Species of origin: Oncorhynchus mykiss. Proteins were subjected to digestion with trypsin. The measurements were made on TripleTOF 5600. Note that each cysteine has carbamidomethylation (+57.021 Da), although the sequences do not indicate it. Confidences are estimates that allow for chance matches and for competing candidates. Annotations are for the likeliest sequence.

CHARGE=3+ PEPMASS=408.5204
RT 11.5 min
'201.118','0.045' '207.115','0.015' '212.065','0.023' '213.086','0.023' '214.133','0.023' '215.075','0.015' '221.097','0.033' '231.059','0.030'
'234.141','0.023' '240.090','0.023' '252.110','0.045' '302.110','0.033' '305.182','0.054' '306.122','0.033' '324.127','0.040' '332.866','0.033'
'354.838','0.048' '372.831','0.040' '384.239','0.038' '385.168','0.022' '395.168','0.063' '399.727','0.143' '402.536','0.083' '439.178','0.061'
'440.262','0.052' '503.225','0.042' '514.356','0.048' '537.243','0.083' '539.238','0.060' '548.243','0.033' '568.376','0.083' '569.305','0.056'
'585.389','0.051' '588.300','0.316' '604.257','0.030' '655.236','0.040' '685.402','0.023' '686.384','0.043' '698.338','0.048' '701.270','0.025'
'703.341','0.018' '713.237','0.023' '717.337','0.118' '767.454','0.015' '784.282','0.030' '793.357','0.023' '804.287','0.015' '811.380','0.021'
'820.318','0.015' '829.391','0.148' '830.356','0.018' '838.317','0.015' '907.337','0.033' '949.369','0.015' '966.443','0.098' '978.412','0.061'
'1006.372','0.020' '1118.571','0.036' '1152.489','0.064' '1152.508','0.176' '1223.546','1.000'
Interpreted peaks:
- 440.262: y4
- 569.305: y5 +E
- 698.338: y6 +E
- 829.391: y7 +M
- 966.443: y8 +H
- 548.243: y9++ +E
- 1152.508: y10 +G
- 395.168: b4
- 784.282: b7 +MEE
- 811.380: y7-H2O
- 539.238: y9-H2O++
- 1223.546: precursor
Candidates:
1. AGEHMEEHGVK | 99%
Calculated monoisotopic mass: 1222.5401 Da | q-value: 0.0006 | Measured neutral mass: 1222.539 Da | Stretches of unproven order: H8-K11